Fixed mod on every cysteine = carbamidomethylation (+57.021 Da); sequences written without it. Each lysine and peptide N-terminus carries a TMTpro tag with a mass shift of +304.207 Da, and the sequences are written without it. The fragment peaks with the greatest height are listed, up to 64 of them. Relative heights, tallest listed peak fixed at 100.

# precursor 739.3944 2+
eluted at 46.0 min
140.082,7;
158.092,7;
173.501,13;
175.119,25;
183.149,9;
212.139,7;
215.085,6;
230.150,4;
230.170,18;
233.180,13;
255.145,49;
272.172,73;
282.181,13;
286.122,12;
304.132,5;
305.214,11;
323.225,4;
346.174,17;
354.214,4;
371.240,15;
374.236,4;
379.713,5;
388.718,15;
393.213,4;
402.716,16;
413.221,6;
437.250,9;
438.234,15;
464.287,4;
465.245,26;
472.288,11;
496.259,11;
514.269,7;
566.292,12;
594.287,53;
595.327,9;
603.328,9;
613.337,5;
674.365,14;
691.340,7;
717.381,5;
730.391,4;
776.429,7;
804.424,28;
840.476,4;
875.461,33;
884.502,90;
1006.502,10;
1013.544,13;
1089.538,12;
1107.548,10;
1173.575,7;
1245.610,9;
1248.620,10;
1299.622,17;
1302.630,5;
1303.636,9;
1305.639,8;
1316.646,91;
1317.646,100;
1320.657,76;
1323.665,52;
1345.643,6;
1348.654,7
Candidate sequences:
- CEPIAMTVPR, probability 0.99
Mods: only the fixed ones; Monoisotopic mass: 1476.7753 Da; Mass error: -0.7 ppm; Backbone bonds with an ion: 9 of 9; From protein: Coronin-1A (Coro1a, Q91ZN1); Position in protein: 345-354; Order not shown by the fragments: none
Labelled peaks: 158.092 -> y1-NH3; 175.119 -> y1; 255.145 -> y2-NH3; 272.172 -> y2; 282.181 -> PIA internal; 286.122 -> AMT-H2O internal; 304.132 -> AMT internal; 305.214 -> whole tag; 354.214 -> y3-NH3; 371.240 -> y3; 413.221 -> PIAM internal; 437.250 -> a1; 465.245 -> b1; 472.288 -> y4; 514.269 -> PIAMT internal; 566.292 -> a2; 594.287 -> b2; 603.328 -> y5; 613.337 -> PIAMTV internal; 674.365 -> y6; 691.340 -> b3; 730.391 -> prec-H2O^2; 776.429 -> a4; 804.424 -> b4; 875.461 -> b5; 884.502 -> y8; 1006.502 -> b6; 1013.544 -> y9; 1089.538 -> b7-H2O; 1107.548 -> b7

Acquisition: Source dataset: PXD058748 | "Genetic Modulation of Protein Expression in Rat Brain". The sample derives from Rattus norvegicus. Sample details: material: whole brain. The digesting enzyme was trypsin. Precursors were fragmented using HCD; instrument: Orbitrap Fusion.